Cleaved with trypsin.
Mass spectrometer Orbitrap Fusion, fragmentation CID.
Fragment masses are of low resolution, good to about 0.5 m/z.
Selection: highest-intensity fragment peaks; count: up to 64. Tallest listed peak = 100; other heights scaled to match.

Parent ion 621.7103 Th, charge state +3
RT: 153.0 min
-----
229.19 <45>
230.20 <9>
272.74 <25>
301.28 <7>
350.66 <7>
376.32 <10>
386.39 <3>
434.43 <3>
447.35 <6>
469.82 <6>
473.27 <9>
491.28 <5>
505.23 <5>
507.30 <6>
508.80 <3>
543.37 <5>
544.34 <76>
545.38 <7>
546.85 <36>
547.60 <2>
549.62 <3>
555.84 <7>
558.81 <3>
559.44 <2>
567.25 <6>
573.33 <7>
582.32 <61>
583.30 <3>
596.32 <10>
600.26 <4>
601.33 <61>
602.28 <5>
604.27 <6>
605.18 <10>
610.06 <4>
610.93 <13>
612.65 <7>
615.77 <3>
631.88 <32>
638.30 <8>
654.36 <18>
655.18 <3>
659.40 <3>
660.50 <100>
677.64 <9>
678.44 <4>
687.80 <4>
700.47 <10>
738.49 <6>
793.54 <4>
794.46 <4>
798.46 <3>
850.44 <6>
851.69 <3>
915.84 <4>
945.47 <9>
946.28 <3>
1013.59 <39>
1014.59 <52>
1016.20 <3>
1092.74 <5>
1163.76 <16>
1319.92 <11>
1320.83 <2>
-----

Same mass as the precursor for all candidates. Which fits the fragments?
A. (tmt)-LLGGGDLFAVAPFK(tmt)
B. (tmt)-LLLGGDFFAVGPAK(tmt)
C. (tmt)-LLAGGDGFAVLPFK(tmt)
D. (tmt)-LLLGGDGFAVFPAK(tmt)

Candidate B, (tmt)-LLLGGDFFAVGPAK(tmt). b and y ions with a match: 2 for A, 14 for B, 1 for C and 7 for D.

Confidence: confident, 99%
Fragment annotation: y3^2 (272.74); y4^2 (301.28); y1 (376.32); y6^2 (386.39); y2 (447.35); b7^2 (473.27); y3 (544.34); y3 iso1 (545.38); b8^2 (546.85); b9^2 (582.32); y4 (601.33); y4 iso1 (602.28); b10^2 (631.88); b11^2 (660.50); y5 (700.47); b6 (798.46); b7 (945.47); b7 iso1 (946.28); b8 (1092.74); b9 (1163.76); b11 (1319.92); b11 iso1 (1320.83)